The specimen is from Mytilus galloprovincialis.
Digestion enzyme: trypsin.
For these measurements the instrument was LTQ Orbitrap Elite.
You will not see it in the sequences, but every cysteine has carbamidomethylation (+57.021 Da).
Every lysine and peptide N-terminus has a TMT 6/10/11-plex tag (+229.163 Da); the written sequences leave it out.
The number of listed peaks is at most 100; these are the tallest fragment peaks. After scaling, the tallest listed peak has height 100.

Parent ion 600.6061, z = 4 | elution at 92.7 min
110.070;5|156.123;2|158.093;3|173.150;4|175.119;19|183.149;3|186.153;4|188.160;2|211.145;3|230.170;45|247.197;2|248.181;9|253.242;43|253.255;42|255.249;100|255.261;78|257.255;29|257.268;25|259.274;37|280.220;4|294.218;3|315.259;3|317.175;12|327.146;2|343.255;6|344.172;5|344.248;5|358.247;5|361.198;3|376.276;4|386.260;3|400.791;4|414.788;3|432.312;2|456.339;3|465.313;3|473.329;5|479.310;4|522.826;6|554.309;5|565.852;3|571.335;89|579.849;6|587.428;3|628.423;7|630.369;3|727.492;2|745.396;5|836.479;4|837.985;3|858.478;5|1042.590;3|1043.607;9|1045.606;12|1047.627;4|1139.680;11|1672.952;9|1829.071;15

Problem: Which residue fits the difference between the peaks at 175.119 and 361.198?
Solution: Observed difference: 186.079. Matching residue: tryptophan (W). Residue mass: 186.079.

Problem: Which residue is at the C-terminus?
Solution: R = arginine.

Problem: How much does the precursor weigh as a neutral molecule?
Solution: 2398.395 Da, found by subtracting 1.00728 from the m/z and multiplying the difference by 4.

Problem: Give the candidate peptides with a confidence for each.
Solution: KQIESNTPKDPLWR (prob. 99%)

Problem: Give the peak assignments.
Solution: 158.093 = y_1-NH3; 175.119 = y_1; 230.170 = tag ion; 294.218 = b_1 2+; 344.172 = y_2-NH3; 358.247 = b_2 2+; 361.198 = y_2; 414.788 = b_3 2+; 479.310 = b_4 2+; 522.826 = b_5 2+; 554.309 = y_4-NH3; 571.335 = y_4; 579.849 = b_6 2+; 587.428 = b_1; 630.369 = b_7 2+; 1829.071 = b_10

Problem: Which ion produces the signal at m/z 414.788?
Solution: Identity of m/z 414.788: b_3 2+ - the first 3 residues (KQI), charge 2+.

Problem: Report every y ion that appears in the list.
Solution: y1, y2 and y4.

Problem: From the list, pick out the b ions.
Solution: b1, b2, b3, b4, b5, b6, b7 and b10.